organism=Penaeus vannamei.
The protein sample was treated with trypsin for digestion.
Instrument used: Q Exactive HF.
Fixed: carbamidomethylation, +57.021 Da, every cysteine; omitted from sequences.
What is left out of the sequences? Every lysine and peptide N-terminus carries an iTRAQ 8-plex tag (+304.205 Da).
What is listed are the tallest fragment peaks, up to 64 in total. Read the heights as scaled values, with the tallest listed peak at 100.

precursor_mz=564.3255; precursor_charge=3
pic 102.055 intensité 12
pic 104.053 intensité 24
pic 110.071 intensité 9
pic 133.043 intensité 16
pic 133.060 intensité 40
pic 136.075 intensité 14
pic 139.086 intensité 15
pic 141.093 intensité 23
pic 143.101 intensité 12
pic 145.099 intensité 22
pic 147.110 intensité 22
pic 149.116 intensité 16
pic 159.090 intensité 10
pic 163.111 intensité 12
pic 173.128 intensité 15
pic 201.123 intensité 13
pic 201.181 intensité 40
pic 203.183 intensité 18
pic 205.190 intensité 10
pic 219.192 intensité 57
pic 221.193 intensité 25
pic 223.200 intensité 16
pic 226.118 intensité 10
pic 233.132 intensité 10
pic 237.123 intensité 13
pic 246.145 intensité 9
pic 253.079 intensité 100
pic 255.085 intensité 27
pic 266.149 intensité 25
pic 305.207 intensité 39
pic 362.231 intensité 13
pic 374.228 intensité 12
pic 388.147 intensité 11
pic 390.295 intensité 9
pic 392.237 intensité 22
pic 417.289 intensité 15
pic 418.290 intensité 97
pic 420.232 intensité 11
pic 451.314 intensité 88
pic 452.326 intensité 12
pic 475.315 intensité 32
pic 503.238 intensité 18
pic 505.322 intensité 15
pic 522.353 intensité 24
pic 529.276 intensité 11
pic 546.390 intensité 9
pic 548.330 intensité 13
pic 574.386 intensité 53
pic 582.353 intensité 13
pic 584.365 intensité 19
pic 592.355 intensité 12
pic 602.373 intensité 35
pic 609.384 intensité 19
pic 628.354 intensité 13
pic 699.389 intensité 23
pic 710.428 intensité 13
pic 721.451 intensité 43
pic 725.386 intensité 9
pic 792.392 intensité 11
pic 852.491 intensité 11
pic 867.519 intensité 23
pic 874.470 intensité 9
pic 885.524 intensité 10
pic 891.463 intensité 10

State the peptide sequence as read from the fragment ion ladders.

At charge 3+, a precursor m/z of 564.3255 gives a neutral mass of 1689.955 Da.

Take water plus a proton (19.018) as the start and read the y series from the C-terminus:
y1 451.314: +432.296 = K(+304.21)
y2 522.353: +71.039 = A
y3 609.384: +87.031 = S
y4 710.428: +101.044 = T
MH+ exceeds the last y ion by 980.53, corresponding to an unread stretch

b-ion ladder, read starting at the N-terminus, from a single proton (1.007):
b1 362.231: +361.224 = G with the terminal +304.21
b2 475.315: +113.084 = L/I
b3 574.386: +99.071 = V
b4 721.451: +147.065 = F
b5 852.491: +131.040 = M

Across the two ladders, b 852.491 to the complement of y 710.428: 129.05 = E

The matching sequence is GLVFMETSAK, which has a calculated mass of 1689.959 Da. Telling L from I takes more than these masses.

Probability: 99%
Marked peaks: 451.31: y1+; 574.39: b3+; 721.45: b4+; 475.32: b2+; 522.35: y2+; 104.05: M immonium; 609.38: y3+; 505.32: y2-NH3+; 710.43: y4+; 362.23: b1+; 102.06: E immonium; 592.36: y3-NH3+; 852.49: b5+; 546.39: a3+